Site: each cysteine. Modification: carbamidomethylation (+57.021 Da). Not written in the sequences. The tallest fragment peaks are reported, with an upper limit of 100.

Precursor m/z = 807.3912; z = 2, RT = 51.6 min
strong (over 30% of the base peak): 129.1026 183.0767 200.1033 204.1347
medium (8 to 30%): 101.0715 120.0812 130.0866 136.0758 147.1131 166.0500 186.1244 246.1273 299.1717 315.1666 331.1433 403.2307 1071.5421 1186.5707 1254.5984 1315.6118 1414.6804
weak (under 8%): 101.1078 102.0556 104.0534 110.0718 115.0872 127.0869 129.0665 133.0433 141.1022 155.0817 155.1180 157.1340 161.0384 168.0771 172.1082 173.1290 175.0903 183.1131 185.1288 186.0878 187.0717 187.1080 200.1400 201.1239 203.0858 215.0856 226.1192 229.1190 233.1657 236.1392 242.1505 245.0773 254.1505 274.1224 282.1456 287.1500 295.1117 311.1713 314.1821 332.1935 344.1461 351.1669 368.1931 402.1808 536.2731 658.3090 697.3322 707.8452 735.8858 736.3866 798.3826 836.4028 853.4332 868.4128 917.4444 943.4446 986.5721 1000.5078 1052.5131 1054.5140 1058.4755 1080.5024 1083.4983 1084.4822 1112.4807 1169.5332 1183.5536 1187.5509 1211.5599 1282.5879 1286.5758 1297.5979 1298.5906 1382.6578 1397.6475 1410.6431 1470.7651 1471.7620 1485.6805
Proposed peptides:
1) AQVEDAFRYMAQGK, confident
Precursor mass error: +0.7 ppm; Explained intensity: 77%; Bond coverage: 12 of 13; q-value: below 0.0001; Protein match: Fatty acid synthase (Fasn, P19096); Protein positions: 1827-1840; Species: Mus musculus; Stretches of unproven order: A1-Q2
What each peak is:
b(2)+: 200.1033
b(2)-NH3+: 183.0767
y(2)+: 204.1347
y(1)-H2O+: 129.1026
y(12)+: 1414.6804
y(9)+: 1071.5421
y(11)+: 1315.6118
y(1)+: 147.1131
y(3)-NH3+: 315.1666
y(1)-NH3+: 130.0866
y(10)+: 1186.5707
imm(Q): 101.0715
b(3)+: 299.1717
imm(F): 120.0812
y(4)+: 403.2307
y(2)-H2O+: 186.1244
a(11)+: 1254.5984
internal MAQ: 331.1433
imm(Y): 136.0758
y(3)-H2O+: 314.1821
a(10)+: 1183.5536
y(8)+: 1000.5078
b(11)+: 1282.5879
y(3)+: 332.1935
b(8)+: 917.4444
b(10)+: 1211.5599
a(12)+: 1382.6578
internal VE: 229.1190
a(2)+: 172.1082
b(12)+: 1410.6431
y(9)-NH3+: 1054.5140
y(12)-NH3+: 1397.6475
y(7)+: 853.4332
y(10)-NH3+: 1169.5332
a(9)+: 1052.5131
y(12)++: 707.8452
internal VE-CO: 201.1239
y(11)-NH3+: 1298.5906
imm(M): 104.0534
y(7)-NH3+: 836.4028
internal QG: 186.0878
y(9)++: 536.2731
y(11)++: 658.3090
y(2)-NH3+: 187.1080
b(9)+: 1080.5024
b(3)-NH3+: 282.1456
y(6)+: 697.3322
internal VED: 344.1461
parent-H2O++: 798.3826
imm(K): 101.1078
internal MA-CO: 175.0903
internal ED: 245.0773
internal DA: 187.0717
y(11)-H2O+: 1297.5979
imm(E): 102.0556
internal MA: 203.0858
internal YM: 295.1117

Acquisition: Material from Mus musculus was analysed. Epithelial cells were lysed in boiling SDS buffer, digested with LysC by FASP and fractionated by SAX into pH fractions. Mucus samples were prepared by FASP with guanidinium chloride. Analysis was by nanoLC-MS/MS on a Q Exactive. Ion dissociation was performed by HCD.